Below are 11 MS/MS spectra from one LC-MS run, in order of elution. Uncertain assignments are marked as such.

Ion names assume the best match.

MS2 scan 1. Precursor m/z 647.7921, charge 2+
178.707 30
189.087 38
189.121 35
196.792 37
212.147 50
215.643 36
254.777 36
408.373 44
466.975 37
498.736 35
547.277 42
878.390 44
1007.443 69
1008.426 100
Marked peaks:
547.277 → y5
878.390 → y8
1007.443 → y9
189.087 → b2
Proposed peptide: TSVEDTDAEATR
Match confidence: 90%

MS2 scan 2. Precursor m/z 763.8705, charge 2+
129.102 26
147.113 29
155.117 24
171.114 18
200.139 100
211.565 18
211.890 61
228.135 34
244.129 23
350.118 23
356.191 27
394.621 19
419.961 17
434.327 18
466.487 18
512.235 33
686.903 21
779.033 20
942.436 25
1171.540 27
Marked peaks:
147.113 → y1
512.235 → y4
942.436 → y8
1171.540 → y11
228.135 → b2
356.191 → b3
129.102 → y1-H2O
244.129 → y2-H2O
200.139 → a2
Proposed peptide: NLQTGATETVSYDK
Match confidence: 90%

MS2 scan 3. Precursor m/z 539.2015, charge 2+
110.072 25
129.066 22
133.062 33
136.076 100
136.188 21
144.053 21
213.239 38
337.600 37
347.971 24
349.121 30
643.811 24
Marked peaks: none made
Proposed peptide: none found

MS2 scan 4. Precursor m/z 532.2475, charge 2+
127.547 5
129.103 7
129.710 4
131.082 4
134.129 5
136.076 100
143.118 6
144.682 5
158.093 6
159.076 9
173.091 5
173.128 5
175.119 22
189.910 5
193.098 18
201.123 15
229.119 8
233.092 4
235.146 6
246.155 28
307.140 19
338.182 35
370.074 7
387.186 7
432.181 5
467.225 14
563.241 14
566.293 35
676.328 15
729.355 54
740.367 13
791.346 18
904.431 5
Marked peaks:
175.119 → y1
338.182 → y2
467.225 → y3
566.293 → y4
729.355 → y5
158.093 → y1-NH3
201.123 → int(VE-CO)
229.119 → int(VE)
136.076 → imm. Y
Proposed peptide: GGGYYVEYR
Match confidence: 90%

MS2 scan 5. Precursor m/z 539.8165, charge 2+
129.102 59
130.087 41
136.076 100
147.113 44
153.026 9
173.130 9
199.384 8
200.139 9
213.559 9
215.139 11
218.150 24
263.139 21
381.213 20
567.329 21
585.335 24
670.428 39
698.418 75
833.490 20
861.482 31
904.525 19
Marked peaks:
147.113 → y1
218.150 → y2
381.213 → y3
585.335 → b5
698.418 → b6
861.482 → b7
129.102 → y1-H2O
130.087 → y1-NH3
200.139 → y2-H2O
567.329 → b5-H2O
670.428 → a6
833.490 → a7
136.076 → imm. Y
Proposed peptide: RVEISIYAK
Match confidence: 90%

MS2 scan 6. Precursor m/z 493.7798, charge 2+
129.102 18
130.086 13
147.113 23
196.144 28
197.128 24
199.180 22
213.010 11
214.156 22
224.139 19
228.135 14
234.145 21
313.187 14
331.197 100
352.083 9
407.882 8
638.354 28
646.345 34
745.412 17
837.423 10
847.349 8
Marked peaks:
147.113 → y1
234.145 → y2
331.197 → y3
646.345 → y6
745.412 → y7
129.102 → y1-H2O
130.086 → y1-NH3
313.187 → y3-H2O
224.139 → b2-H2O
638.354 → b6-H2O
214.156 → a2
Proposed peptide: QLVVSEPSK
Match confidence: 90%

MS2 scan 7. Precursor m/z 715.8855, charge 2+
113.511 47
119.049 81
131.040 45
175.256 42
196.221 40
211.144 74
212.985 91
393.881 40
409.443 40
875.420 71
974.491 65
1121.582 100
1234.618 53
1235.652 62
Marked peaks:
875.420 → y7
974.491 → y8
1234.618 → y10
Proposed peptide: VPLFVQQEESVR
Match confidence: 80%

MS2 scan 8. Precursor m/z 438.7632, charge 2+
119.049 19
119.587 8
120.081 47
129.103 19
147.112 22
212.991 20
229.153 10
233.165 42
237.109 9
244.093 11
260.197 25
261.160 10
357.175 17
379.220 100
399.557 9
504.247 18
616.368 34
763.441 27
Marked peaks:
147.112 → y1
260.197 → y2
616.368 → y5
763.441 → y6
261.160 → b2
504.247 → b4
129.103 → y1-H2O
233.165 → a2
244.093 → int(DQ)
357.175 → int(DQI)
120.081 → imm. F
Proposed peptide: LFDQIIK
Match confidence: 35%
Other candidates: IFDQLLK 35%; IFINELK 15%

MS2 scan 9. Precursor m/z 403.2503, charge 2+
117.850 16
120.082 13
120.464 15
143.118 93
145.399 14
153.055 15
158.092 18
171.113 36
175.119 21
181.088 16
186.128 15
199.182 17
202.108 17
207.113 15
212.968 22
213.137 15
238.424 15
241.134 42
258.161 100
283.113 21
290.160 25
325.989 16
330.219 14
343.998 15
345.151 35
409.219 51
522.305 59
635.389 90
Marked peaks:
175.119 → y1
409.219 → y3
522.305 → y4
635.389 → y5
171.113 → b2
158.092 → y1-NH3
143.118 → a2
120.082 → imm. F
Proposed peptide: AVLLSFR
Match confidence: 70%

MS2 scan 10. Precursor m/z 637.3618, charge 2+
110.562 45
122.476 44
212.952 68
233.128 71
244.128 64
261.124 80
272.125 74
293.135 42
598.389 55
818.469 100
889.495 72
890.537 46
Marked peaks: none made
Proposed peptide: unassigned

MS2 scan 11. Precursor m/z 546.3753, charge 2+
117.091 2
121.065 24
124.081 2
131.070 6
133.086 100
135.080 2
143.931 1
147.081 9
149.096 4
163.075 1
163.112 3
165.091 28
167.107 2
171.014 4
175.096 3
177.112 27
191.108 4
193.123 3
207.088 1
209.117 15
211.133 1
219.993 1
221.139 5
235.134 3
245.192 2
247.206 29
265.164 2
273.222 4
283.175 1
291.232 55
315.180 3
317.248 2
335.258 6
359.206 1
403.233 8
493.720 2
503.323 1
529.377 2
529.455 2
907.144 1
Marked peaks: none made
Proposed peptide: no confident match

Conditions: The digest was prepared with trypsin. What were the spectra measured on? Q Exactive HF.